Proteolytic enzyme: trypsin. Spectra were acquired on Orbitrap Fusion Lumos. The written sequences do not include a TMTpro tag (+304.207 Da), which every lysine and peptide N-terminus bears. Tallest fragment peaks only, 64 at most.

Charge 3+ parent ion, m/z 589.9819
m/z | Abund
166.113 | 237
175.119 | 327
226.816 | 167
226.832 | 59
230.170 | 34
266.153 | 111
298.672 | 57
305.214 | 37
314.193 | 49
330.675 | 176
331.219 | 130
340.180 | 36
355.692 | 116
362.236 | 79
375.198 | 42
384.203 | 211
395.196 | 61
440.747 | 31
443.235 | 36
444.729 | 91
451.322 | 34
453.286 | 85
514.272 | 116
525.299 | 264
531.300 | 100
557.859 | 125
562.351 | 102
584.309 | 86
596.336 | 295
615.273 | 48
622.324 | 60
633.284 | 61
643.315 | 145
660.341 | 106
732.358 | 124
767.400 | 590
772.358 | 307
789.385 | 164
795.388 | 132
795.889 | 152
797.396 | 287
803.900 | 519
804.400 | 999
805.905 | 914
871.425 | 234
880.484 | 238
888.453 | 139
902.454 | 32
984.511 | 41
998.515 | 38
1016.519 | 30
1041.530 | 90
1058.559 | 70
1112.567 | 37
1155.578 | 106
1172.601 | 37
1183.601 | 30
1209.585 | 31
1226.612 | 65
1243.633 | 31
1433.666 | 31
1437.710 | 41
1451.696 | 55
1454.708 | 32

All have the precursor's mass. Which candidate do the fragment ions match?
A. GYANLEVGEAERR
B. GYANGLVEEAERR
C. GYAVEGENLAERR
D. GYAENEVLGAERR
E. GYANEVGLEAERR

GYANGLVEEAERR, option B. Matched b and y ions: 15 for A, 21 for B, 12 for C, 12 for D and 15 for E.

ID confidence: 0.99
Fragment assignments:
767.400 b5
175.119 y1
772.358 y6-NH3
596.336 b3
525.299 b2
880.484 b6
166.113 y2++
871.425 y7-NH3
330.675 y5++
789.385 y6
643.315 y5-NH3
888.453 y7
331.219 y2
514.272 y4-NH3
266.153 y4++
660.341 y5
1155.578 y10-NH3
531.300 y4
444.729 y7++
1041.530 y9-NH3
584.309 prec-NH3+++
362.236 b1
1058.559 y9
1226.612 y11-NH3
395.196 y6++
622.324 y11++
314.193 y2-NH3
984.511 y8-NH3
1437.710 b11
305.214 intact tag
1172.601 y10
443.235 y3-NH3
1243.633 y11